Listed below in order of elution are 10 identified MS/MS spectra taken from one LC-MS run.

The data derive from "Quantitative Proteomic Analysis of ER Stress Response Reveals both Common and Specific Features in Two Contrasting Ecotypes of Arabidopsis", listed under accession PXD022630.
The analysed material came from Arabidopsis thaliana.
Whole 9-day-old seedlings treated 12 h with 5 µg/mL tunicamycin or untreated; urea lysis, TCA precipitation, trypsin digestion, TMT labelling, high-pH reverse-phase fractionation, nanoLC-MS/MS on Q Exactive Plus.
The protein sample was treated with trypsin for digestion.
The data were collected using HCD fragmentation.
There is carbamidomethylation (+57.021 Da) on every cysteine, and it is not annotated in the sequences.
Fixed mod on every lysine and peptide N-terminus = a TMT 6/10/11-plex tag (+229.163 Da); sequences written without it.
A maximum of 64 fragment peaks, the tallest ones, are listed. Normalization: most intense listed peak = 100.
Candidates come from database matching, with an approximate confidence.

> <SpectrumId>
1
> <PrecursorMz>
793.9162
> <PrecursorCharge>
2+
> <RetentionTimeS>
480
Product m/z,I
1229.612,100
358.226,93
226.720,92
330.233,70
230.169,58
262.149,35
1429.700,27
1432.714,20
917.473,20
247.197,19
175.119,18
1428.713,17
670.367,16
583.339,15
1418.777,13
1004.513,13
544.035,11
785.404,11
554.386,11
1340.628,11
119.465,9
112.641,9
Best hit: QPQSPAVSATESR - fairly high
Calculated monoisotopic mass: 1585.8263 Da
Labelled peaks:
ion	m/z
y1	175.119
y2	262.149
y9	917.473
y10	1004.513
y12	1229.612
b1	358.226
b3	583.339
b4	670.367
a1	330.233
precursor-NH3^2+	785.404
whole tag	230.169

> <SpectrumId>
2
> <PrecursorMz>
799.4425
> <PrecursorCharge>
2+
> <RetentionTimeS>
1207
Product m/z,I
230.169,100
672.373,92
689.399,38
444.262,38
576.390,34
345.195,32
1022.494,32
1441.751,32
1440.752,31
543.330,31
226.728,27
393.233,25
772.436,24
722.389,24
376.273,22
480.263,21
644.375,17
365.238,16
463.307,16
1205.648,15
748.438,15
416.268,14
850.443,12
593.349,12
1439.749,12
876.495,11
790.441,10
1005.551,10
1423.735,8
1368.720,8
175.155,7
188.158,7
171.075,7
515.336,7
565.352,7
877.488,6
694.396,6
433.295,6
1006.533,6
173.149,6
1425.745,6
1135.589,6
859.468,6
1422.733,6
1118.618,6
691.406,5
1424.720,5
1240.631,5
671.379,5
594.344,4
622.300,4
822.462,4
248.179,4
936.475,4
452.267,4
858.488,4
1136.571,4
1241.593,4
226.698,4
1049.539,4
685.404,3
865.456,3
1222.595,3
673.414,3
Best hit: YSLEQGDLSK - high
Calculated monoisotopic mass: 1596.8765 Da
Labelled peaks:
ion	m/z
y1	376.273
y2	463.307
y3	576.390
y4	691.406
y5	748.438
y6	876.495
y7	1005.551
y8	1118.618
y9	1205.648
b1	393.233
b2	480.263
b3	593.349
b4	722.389
b5	850.443
b7	1022.494
b8	1135.589
b9	1222.595
y4-H2O	673.414
y6-H2O	858.488
y6-NH3	859.468
a1	365.238
a2	452.267
a3	565.352
a4	694.396
a5	822.462
precursor-H2O^2+	790.441
whole tag	230.169
b3 M+1	594.344
y6 M+1	877.488

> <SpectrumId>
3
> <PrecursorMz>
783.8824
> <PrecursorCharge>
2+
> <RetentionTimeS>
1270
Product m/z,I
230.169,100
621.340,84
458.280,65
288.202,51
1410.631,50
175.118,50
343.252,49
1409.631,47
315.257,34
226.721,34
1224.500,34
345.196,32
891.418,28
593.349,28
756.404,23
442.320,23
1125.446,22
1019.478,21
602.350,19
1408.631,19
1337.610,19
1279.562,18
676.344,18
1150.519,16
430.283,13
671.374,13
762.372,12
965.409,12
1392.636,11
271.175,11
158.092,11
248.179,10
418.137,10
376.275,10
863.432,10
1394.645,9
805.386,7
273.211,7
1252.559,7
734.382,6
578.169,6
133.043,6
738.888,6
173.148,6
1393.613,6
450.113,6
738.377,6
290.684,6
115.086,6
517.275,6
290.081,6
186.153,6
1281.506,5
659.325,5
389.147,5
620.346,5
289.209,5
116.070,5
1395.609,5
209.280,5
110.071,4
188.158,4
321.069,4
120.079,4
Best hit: LVCCEQMEIR - high
Calculated monoisotopic mass: 1565.7567 Da
Labelled peaks:
ion	m/z
y1	175.118
y2	288.202
y5	676.344
y6	805.386
y7	965.409
y8	1125.446
y9	1224.500
b1	343.252
b2	442.320
b3	602.350
b4	762.372
b5	891.418
b6	1019.478
b7	1150.519
b8	1279.562
b9	1392.636
y1-NH3	158.092
y2-NH3	271.175
y5-NH3	659.325
a1	315.257
a4	734.382
a5	863.432
internal-EQM	389.147
internal-CEQ	418.137
internal-CCE	450.113
internal-CCEQ	578.169
immonium C(cam)	133.043
whole tag	230.169
y2 M+1	289.209

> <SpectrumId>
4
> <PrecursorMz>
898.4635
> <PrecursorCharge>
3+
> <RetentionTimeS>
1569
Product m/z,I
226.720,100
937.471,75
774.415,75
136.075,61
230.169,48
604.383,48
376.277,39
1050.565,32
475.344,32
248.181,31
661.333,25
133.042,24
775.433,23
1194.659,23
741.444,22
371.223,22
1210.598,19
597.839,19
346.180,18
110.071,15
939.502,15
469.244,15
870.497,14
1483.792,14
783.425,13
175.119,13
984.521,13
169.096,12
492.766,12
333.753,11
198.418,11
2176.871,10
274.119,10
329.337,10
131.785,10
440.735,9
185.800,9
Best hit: TNESLYLCTTSPLNEHEVK - high
Calculated monoisotopic mass: 2692.3784 Da
Labelled peaks:
ion	m/z
y1	376.277
y2	475.344
y3	604.383
y4	741.444
y4^2+	371.223
y5	870.497
y6	984.521
y6^2+	492.766
y8	1194.659
y8^2+	597.839
y11	1483.792
b4	661.333
b5	774.415
b6	937.471
b7	1050.565
b8	1210.598
internal-LC	274.119
immonium H	110.071
immonium C(cam)	133.042
immonium Y	136.075
whole tag	230.169

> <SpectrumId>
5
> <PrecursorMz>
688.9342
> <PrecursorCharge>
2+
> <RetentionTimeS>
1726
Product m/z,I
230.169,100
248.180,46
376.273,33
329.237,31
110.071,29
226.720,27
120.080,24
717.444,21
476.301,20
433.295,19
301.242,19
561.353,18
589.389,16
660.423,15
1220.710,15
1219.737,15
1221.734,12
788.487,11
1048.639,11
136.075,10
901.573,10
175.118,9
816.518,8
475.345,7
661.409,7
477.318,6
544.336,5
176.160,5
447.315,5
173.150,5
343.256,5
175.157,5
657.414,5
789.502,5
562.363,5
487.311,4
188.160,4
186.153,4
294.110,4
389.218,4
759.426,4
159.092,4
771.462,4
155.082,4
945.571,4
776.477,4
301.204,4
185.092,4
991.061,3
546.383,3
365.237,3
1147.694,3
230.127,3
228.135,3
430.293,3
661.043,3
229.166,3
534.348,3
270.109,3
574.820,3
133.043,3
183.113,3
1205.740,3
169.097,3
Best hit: VFLQVQGK - high
Calculated monoisotopic mass: 1375.8593 Da
Labelled peaks:
ion	m/z
y1	376.273
y2	433.295
y3	561.353
y4	660.423
y5	788.487
y6	901.573
y7	1048.639
b1	329.237
b2	476.301
b3	589.389
b4	717.444
b5	816.518
y3-NH3	544.336
y5-NH3	771.462
a1	301.242
internal-FLQ	389.218
immonium F	120.080
whole tag	230.169
y3 M+1	562.363
y5 M+1	789.502

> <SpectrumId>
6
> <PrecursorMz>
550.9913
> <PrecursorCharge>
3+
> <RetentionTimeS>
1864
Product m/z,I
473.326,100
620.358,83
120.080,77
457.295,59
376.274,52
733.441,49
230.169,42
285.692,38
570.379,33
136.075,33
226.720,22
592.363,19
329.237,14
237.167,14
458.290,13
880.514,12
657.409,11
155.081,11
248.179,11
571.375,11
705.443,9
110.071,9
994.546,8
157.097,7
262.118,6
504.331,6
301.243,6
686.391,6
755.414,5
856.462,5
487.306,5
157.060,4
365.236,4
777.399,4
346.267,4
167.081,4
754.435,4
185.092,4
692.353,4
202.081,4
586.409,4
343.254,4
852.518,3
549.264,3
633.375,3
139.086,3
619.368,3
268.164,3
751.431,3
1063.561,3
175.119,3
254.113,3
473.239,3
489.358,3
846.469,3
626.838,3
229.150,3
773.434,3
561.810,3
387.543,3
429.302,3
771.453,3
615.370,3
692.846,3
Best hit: VQYIFNSPPK - high
Calculated monoisotopic mass: 1649.9547 Da
Labelled peaks:
ion	m/z
y1	376.274
y2	473.326
y2^2+	237.167
y3	570.379
y3^2+	285.692
y4	657.409
y5	771.453
b1	329.237
b2	457.295
b3	620.358
b4	733.441
b5	880.514
b6	994.546
a1	301.243
a2	429.302
a3	592.363
a4	705.443
a5	852.518
internal-SP-CO	157.097
internal-SP-H2O	167.081
internal-SP	185.092
internal-NS	202.081
internal-FN	262.118
immonium F	120.080
immonium Y	136.075
whole tag	230.169
b2 M+1	458.290
y3 M+1	571.375

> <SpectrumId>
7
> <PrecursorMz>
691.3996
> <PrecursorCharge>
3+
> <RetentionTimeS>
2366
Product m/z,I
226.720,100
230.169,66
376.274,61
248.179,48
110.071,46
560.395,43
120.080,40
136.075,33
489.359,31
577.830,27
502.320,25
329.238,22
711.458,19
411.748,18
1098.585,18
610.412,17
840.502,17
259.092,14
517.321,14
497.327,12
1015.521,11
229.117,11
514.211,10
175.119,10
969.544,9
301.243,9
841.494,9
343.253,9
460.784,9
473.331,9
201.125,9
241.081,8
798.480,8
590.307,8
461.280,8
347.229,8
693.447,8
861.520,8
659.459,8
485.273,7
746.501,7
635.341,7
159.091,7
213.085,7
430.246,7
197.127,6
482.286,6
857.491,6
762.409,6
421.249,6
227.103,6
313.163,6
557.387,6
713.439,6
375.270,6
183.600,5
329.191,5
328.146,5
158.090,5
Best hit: VPALTEEEIDSVAIK - high
Calculated monoisotopic mass: 2071.1818 Da
Labelled peaks:
ion	m/z
y1	376.274
y2	489.359
y3	560.395
y4	659.459
y5	746.501
y6	861.520
b1	329.238
b3	497.327
b4	610.412
b5	711.458
b6	840.502
b7	969.544
b8	1098.585
b5-H2O	693.447
a1	301.243
whole tag	230.169
b6 M+1	841.494

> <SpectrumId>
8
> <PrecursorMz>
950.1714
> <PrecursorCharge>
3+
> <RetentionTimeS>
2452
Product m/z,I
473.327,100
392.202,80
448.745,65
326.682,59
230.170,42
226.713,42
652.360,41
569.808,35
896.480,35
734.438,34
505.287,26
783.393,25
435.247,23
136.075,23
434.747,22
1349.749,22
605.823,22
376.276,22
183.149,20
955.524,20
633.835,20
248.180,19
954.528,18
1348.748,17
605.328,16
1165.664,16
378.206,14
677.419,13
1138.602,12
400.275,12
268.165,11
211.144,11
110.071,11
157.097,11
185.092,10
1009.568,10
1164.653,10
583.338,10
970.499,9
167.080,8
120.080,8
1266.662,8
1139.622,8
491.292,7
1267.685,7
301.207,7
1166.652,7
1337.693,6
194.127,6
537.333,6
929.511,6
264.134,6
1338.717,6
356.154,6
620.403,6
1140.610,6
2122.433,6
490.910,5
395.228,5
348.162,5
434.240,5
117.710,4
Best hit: AVHDMIIEAGAYPSPLGYGGFPK - high
Calculated monoisotopic mass: 2847.5035 Da
Labelled peaks:
ion	m/z
y1	376.276
y2	473.327
y3	620.403
y4	677.419
y5	734.438
y7	954.528
y9	1164.653
y11	1348.748
b1	301.207
b2	400.275
b3	537.333
b4	652.360
b4^2+	326.682
b5	783.393
b5^2+	392.202
b6	896.480
b6^2+	448.745
b7	1009.568
b7^2+	505.287
b8	1138.602
b8^2+	569.808
b9^2+	605.328
b10	1266.662
b10^2+	633.835
b11	1337.693
internal-PS-CO	157.097
internal-PS-H2O	167.080
internal-PL-CO	183.149
internal-PS	185.092
internal-PL	211.144
internal-PLG	268.165
internal-PSPL	395.228
immonium H	110.071
immonium F	120.080
immonium Y	136.075
whole tag	230.170
b9^2+ M+1	605.823
y7 M+1	955.524
b8 M+1	1139.622
b8 M+2	1140.610
b10 M+1	1267.685
b11 M+1	1338.717
y11 M+1	1349.749

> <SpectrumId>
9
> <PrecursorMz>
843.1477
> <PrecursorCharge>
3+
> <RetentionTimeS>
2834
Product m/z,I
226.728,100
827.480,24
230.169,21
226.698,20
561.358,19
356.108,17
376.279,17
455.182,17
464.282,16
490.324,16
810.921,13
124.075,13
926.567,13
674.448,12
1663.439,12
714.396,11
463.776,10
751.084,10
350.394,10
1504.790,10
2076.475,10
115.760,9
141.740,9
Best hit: ALGDQLVVGVVSDEEIIANK - fairly high
Calculated monoisotopic mass: 2526.4311 Da
Labelled peaks:
ion	m/z
y1	376.279
y2	490.324
y3	561.358
y4	674.448
b5	714.396
b6	827.480
b7	926.567
whole tag	230.169

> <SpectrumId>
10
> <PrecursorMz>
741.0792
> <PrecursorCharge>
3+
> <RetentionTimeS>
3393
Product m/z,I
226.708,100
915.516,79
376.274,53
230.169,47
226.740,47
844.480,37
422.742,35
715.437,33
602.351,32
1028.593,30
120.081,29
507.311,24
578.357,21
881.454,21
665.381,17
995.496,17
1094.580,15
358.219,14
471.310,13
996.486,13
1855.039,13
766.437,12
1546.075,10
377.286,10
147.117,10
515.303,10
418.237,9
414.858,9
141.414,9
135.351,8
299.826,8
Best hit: GIAMLEALVVNDTSAMK - high
Calculated monoisotopic mass: 2220.2264 Da
Labelled peaks:
ion	m/z
y1	376.274
y2	507.311
y3	578.357
y4	665.381
y5	766.437
y6	881.454
y7	995.496
y8	1094.580
b3	471.310
b4	602.351
b5	715.437
b6	844.480
b7	915.516
b8	1028.593
whole tag	230.169
y7 M+1	996.486